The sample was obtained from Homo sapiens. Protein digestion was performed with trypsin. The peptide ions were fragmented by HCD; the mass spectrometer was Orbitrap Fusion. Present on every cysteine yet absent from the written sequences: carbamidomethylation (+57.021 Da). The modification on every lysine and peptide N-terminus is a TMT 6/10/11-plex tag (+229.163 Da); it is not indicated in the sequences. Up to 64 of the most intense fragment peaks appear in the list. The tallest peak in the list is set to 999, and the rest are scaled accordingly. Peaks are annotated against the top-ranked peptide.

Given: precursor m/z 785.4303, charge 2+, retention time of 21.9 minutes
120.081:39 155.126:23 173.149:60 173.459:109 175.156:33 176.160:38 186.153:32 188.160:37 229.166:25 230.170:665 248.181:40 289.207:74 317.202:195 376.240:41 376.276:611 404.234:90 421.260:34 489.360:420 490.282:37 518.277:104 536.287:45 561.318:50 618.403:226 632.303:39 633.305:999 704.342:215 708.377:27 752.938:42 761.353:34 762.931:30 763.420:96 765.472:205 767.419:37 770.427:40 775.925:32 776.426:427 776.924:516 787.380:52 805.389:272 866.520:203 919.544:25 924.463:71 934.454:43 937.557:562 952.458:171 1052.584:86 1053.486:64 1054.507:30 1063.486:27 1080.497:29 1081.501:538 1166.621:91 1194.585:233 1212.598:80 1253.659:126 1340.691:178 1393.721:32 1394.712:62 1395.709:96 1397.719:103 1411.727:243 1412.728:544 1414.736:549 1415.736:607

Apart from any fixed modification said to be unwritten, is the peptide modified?
Negative.

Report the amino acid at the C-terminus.
That is lysine (K).

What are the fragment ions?
ion	m/z
y1 +K	376.276
y2 +I	489.360
y3 +E	618.403
y4 +F	765.472
y5 +T	866.520
y6 +A	937.557
y7 +D	1052.584
y8 +N	1166.621
y9 +S	1253.659
b1 +S	317.202
b2 +S	404.234
b3 +N	518.277
b4 +D	633.305
b5 +A	704.342
b6 +T	805.389
b7 +F	952.458
b8 +E	1081.501
b9 +I	1194.585
y6-H2O	919.544
b6-H2O	787.380
b7-H2O	934.454
b8-H2O	1063.486
a1	289.207
a2	376.240
a3	490.282
a7	924.463
precursor-H2O++	776.426
precursor-NH3++	776.924
immonium F	120.081
intact tag	230.170

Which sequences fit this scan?
SSNDATFEIK [high, 99%]

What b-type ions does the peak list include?
b1, b2, b3, b4, b5, b6, b7, b8 and b9.